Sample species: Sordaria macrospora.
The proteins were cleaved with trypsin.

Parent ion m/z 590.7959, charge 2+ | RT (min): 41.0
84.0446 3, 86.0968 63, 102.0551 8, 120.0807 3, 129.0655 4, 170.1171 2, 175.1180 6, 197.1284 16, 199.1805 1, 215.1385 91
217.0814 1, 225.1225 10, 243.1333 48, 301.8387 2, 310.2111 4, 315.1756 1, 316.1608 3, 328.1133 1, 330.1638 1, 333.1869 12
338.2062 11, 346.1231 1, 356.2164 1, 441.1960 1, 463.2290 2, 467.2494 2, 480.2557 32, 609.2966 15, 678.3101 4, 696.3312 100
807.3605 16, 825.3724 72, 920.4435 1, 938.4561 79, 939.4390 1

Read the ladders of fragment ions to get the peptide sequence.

Precursor record: m/z 590.7959 | charge 2+ | neutral mass 1179.577 Da.

Here is the y series, read from the C-terminus and starting from water plus a proton (19.018):
y1 175.1180: +156.1002 = R
y3 333.1869: +158.0689 = possibly A + S, or G + T
y4 480.2557: +147.0688 = F
y5 609.2966: +129.0409 = E
y6 696.3312: +87.0346 = S
y7 825.3724: +129.0412 = E
y8 938.4561: +113.0837 = L/I
Gap between the last y ion and the whole peptide (MH+): 242.13 = possibly E + L/I, or K + N

b ladder, starting at 1.007 for a proton, read from the N-terminus:
b2 243.1333: +242.1260 = possibly E + L/I, or K + N
b3 356.2164: +113.0831 = L/I

Sequence with mass gaps: [242.1260]LESEF[158.0689]R. Each L may be isoleucine.

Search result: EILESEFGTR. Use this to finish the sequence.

242.1260: EI, 242.127 by calculation
158.0689: GT, 158.069 by calculation
Total: 1179.577 Da calculated, 1179.577 Da from the precursor.

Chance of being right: 99%
Fragment ions:
84.0446  imm. E-H2O
86.0968  imm. L/I
102.0551  a1
120.0807  imm. F
175.1180  y1
215.1385  a2
217.0814  int. ES
225.1225  b2-H2O
243.1333  b2
315.1756  y3-H2O
316.1608  y3-NH3
328.1133  int. ESE-H2O
330.1638  int. LES
333.1869  y3
338.2062  b3-H2O
346.1231  int. ESE
356.2164  b3
463.2290  y4-NH3
467.2494  b4-H2O
480.2557  y4
609.2966  y5
696.3312  y6
807.3605  y7-H2O
825.3724  y7
920.4435  y8-H2O
938.4561  y8